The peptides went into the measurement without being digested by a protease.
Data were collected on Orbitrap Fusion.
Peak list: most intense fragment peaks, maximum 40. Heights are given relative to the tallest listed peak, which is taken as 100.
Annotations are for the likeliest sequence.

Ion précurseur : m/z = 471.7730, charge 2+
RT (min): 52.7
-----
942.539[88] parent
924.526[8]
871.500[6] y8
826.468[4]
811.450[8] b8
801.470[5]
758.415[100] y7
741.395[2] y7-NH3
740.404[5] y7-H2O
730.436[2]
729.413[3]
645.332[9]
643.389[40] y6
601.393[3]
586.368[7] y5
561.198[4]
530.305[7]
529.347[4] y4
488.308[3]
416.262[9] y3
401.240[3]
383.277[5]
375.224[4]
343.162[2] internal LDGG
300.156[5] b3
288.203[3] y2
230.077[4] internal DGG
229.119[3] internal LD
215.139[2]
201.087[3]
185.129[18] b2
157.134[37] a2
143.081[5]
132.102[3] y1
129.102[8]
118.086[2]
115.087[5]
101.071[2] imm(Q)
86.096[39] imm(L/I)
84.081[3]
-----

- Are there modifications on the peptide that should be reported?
  No, nothing to report.

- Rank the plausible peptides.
  ALDGGLQRL, almost certain

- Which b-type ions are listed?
  b2, b3 and b8.

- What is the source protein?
  Partitioning defective 6 homolog gamma (PARD6G, Q9BYG4), residues 340 to 348.

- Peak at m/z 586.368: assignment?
  m/z 586.368: y5, the last 5 residues (GLQRL), charge 1+.

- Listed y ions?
  y1, y2, y3, y4, y5, y6, y7 and y8.